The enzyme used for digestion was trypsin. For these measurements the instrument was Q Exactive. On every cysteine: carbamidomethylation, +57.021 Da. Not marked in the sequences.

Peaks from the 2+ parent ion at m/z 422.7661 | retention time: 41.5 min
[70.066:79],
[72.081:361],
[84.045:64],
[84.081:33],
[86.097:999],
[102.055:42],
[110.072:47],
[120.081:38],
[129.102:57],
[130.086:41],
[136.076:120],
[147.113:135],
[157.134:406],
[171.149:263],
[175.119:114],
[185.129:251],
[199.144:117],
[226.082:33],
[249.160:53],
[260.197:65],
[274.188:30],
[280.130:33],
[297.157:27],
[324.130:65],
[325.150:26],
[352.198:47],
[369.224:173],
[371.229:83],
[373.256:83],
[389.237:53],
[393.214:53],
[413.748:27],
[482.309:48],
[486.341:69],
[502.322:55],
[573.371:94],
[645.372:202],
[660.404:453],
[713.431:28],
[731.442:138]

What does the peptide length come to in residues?
It contains 8 residues.

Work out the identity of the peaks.
* 72.08 = immonium V
* 86.10 = immonium L/I
* 157.13 = a_2
* 171.15 = int. VV-CO
* 175.12 = y_1
* 185.13 = b_2
* 199.14 = int. VV
* 274.19 = y_2
* 373.26 = y_3
* 486.34 = y_4
* 573.37 = y_5
* 660.40 = y_6
* 713.43 = y_7-H2O
* 731.44 = y_7

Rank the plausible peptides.
1) LASSLVVR, secure, 99%

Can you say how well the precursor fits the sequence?
Since the calculated m/z is 422.7662, the error works out to -0.2 ppm.

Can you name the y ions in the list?
y1, y2, y3, y4, y5, y6 and y7.

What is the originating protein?
Efflux RND transporter periplasmic adaptor subunit (EHO51_03220, A0A3G8MAC8, Methylocystis rosea), residues 203 to 210.